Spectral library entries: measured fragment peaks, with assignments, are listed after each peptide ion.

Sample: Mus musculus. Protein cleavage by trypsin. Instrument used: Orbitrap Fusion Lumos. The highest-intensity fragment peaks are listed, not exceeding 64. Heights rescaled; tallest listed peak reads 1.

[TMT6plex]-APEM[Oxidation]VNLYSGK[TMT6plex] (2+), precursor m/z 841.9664
```text
121.029 <0.05>,
136.076 <0.02> <immonium Y>,
149.060 <0.11>,
173.150 <0.04>,
175.119 <0.05>,
175.157 <0.03>,
176.160 <0.06>,
178.300 <0.04>,
186.153 <0.04>,
188.160 <0.05>,
199.108 <0.04>,
227.103 <0.11>,
229.167 <0.03>,
229.187 <0.02>,
230.171 <1.00> <tag ion>,
248.181 <0.04>,
273.213 <0.37> <a1>,
297.156 <0.02>,
300.205 <0.02>,
301.208 <0.46> <b1>,
310.140 <0.10>,
374.139 <0.07> <int PEM[Oxidation]>,
376.277 <0.10> <y1>,
398.261 <0.03> <b2>,
409.209 <0.02>,
433.298 <0.17> <y2>,
441.303 <0.03>,
499.309 <0.09> <a3>,
506.226 <0.03>,
520.330 <0.27> <y3>,
523.252 <0.05>,
527.303 <0.13> <b3>,
582.346 <0.02>,
587.251 <0.02> <int PEM[Oxidation]VN>,
587.429 <0.02>,
608.341 <0.04>,
610.341 <0.07> <b4-64>,
636.336 <0.04>,
655.398 <0.06>,
674.339 <0.02> <b4>,
681.414 <0.03>,
683.394 <0.27> <y4>,
709.409 <0.05> <b5-64>,
737.406 <0.04>,
766.947 <0.05>,
774.451 <0.02>,
796.478 <0.08> <y5>,
809.965 <0.19> <parent-64^2>,
823.452 <0.14> <b6-64>,
850.489 <0.07>,
908.541 <0.03>,
910.520 <0.16> <y6>,
936.535 <0.07> <b7-64>,
1009.588 <0.06> <y7>,
1092.624 <0.08> <y8-64>,
1099.601 <0.02> <b8-64>,
1112.623 <0.02>,
1318.720 <0.13> <y10-64>,
1341.726 <0.02>,
1389.762 <0.03>,
1460.792 <0.02>,
1461.793 <0.06>,
1464.803 <0.04>,
1526.844 <0.02>
```
Confidence: near certain

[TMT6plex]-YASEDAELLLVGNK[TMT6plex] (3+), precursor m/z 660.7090
```text
120.081 <0.08>,
136.076 <0.09> <immonium Y>,
138.611 <0.03>,
158.092 <0.03>,
159.092 <0.03>,
166.431 <0.03>,
172.081 <0.03>,
175.119 <0.09>,
176.160 <0.05>,
178.294 <0.06>,
185.165 <0.06>,
199.181 <0.05>,
201.087 <0.05> <int AE>,
202.139 <0.03>,
215.140 <0.03>,
229.168 <0.03>,
230.171 <0.54> <tag ion>,
235.108 <0.03>,
248.181 <0.04>,
257.140 <0.10>,
285.136 <0.03>,
294.542 <0.03>,
313.324 <0.03>,
332.174 <0.04>,
338.256 <0.03>,
376.277 <0.28> <y1>,
393.234 <0.05> <b1>,
398.190 <0.05>,
414.194 <0.05>,
425.240 <0.03>,
433.708 <0.07>,
464.272 <0.07> <b2>,
473.330 <0.04>,
490.319 <0.13> <y2>,
529.760 <0.03>,
530.315 <0.04> <y3-17>,
547.341 <0.61> <y3>,
551.303 <0.04> <b3>,
570.735 <0.03>,
607.721 <0.04>,
629.384 <0.04> <y4-17>,
646.410 <0.31> <y4>,
680.346 <0.14> <b4>,
748.436 <0.07>,
759.493 <0.11> <y5>,
765.344 <0.04>,
795.374 <0.47> <b5>,
860.484 <0.03>,
866.411 <0.31> <b6>,
866.453 <0.03>,
967.457 <0.10> <a7>,
979.333 <0.04>,
995.453 <1.00> <b7>,
1108.538 <0.30> <b8>,
1161.126 <0.04>,
1163.633 <0.03>,
1221.626 <0.06> <b9>,
1459.198 <0.03>,
1689.361 <0.04>
```
Confidence: near certain